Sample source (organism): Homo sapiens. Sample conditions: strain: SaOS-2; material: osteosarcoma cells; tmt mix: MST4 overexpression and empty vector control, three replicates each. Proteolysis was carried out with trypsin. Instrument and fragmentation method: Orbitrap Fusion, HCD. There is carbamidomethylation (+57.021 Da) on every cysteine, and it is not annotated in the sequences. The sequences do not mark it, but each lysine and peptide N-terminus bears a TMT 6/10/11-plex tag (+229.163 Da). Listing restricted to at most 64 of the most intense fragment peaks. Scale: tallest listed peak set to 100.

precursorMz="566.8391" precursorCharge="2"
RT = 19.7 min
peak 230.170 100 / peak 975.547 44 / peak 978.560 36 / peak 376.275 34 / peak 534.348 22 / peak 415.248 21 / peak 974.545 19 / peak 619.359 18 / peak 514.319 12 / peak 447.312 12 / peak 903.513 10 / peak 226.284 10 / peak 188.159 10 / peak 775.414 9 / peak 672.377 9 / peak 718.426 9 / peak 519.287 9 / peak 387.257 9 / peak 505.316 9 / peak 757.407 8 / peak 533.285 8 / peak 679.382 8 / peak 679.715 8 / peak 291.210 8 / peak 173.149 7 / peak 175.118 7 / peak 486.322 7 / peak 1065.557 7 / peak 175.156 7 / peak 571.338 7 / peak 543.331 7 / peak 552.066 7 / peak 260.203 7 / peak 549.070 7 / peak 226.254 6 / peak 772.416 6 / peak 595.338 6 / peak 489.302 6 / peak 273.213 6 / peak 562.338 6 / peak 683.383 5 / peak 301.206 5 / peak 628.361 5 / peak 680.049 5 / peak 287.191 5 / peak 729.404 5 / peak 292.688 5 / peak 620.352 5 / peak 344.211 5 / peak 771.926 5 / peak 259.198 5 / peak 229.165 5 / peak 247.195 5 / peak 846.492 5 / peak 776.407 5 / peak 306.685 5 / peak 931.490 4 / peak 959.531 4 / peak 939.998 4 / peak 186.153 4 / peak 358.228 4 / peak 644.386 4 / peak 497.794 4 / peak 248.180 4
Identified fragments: 230.170: intact tag | 376.275: y1 | 415.248: b3 | 619.359: y4 | 514.319: b4 | 718.426: y5 | 387.257: a3 | 505.316: y2 | 757.407: b7 | 486.322: a4 | 571.338: b5 | 562.338: y3 | 628.361: b6 | 287.191: b1 | 729.404: a7 | 344.211: b2 | 259.198: a1 | 846.492: y7
Likeliest peptide: GGAVGGEK - 0.99
Mods: only the fixed ones; Chemical formula: C43[13C]8H87N11[15N]2O15; Theoretical neutral mass: 1131.6654 Da; Share of listed intensity explained: 41%; Backbone bonds with an ion: 7 of 7; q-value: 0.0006; From protein: Galactosylgalactosylxylosylprotein 3-beta-glucuronosyltransferase 3 (B3GAT3, O94766); Neutral mass: 1131.664 Da; Order not shown by the fragments: none